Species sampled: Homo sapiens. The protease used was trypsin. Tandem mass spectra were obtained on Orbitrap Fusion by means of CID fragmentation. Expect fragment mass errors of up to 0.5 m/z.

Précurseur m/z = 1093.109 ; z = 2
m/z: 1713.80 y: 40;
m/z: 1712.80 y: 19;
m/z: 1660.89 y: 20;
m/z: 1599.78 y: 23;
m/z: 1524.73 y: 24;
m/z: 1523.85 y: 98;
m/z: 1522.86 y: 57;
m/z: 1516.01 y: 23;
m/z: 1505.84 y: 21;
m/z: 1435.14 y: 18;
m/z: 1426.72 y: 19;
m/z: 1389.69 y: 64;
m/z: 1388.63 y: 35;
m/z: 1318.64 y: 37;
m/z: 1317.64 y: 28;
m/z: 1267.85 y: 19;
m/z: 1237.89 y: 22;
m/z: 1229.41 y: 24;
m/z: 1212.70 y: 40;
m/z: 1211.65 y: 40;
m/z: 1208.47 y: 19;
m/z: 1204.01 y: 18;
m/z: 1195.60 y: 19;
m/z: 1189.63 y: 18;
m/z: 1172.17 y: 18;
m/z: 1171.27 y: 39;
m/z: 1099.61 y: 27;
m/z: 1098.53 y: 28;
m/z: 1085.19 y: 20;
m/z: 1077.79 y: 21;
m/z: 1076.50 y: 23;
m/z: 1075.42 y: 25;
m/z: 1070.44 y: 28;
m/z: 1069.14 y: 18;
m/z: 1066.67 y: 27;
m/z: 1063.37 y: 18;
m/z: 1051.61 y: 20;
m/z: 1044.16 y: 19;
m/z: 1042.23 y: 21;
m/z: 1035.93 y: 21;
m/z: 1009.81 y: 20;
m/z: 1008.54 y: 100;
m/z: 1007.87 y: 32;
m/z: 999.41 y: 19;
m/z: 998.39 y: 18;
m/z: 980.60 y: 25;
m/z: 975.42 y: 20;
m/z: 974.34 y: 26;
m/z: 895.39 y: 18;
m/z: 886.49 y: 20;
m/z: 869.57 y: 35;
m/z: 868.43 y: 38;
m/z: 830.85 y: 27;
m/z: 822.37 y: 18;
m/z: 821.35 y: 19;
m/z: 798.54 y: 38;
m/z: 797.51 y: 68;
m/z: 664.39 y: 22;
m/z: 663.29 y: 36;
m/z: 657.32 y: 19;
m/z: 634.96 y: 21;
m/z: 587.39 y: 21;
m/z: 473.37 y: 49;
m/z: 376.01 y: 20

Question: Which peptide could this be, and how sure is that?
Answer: VAPEEHPTLLTEAPLNPK[+229.1629] (confidence 0.99)

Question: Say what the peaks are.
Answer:
y2 473.37
y3 587.39
y5 797.51
y6 868.43
y8 1098.53
y9 1211.65
y12 1522.86
y16++ 1008.54
b6 663.29
b9 974.34
b12 1317.64
b13 1388.63
b16 1712.80
y7-NH3 980.60
y12-NH3 1505.84
y5 isotope 798.54
b9 isotope 975.42

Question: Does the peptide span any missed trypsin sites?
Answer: Zero.

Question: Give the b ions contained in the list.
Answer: b6, b9, b12, b13 and b16.